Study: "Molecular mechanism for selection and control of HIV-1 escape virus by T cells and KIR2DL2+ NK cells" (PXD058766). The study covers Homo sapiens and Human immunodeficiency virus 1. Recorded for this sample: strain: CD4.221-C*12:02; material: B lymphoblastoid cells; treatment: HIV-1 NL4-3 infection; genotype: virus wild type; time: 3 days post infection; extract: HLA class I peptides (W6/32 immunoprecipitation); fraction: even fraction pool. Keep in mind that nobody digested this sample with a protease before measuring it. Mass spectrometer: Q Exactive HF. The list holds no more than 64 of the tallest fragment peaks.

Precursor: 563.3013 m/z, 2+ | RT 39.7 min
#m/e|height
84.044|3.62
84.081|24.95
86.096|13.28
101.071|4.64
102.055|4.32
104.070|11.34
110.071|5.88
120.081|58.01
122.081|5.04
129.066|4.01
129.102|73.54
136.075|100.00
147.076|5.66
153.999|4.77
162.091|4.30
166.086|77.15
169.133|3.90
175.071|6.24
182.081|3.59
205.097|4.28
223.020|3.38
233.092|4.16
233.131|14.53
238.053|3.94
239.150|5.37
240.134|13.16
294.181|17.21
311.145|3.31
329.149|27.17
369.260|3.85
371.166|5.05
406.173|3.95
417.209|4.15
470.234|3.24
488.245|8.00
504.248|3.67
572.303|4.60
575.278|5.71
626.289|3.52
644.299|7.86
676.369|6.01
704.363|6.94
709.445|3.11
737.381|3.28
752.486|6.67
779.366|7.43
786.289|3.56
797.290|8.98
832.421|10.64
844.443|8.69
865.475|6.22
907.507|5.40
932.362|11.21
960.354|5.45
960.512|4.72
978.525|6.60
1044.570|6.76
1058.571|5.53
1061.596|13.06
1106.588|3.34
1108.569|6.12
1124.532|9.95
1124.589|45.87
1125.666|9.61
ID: M[+15.9949]IKDSIQKF
Reliability: high, 99%
Chemical formula: C50H84N12O15S; Precursor mass error: -1.7 ppm; Share of listed intensity explained: 33%; Backbone bonds with an ion: 6 of 8; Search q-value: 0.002; Protein: A-kinase anchor protein 11 (AKAP11, Q9UKA4); Precursor neutral mass: 1124.588 Da; Order taken from the database: M1-I2, S5-I6
Peak identities:
imm. Q-NH3: 84.044
imm. K-NH3: 84.081
imm. L/I: 86.096
imm. Q: 101.071
imm. F: 120.081
y1: 166.086
a2: 233.131
y2: 294.181
b4: 504.248
a6: 676.369
b6: 704.363
y6: 737.381
b7: 832.421
y7: 865.475
b8: 960.512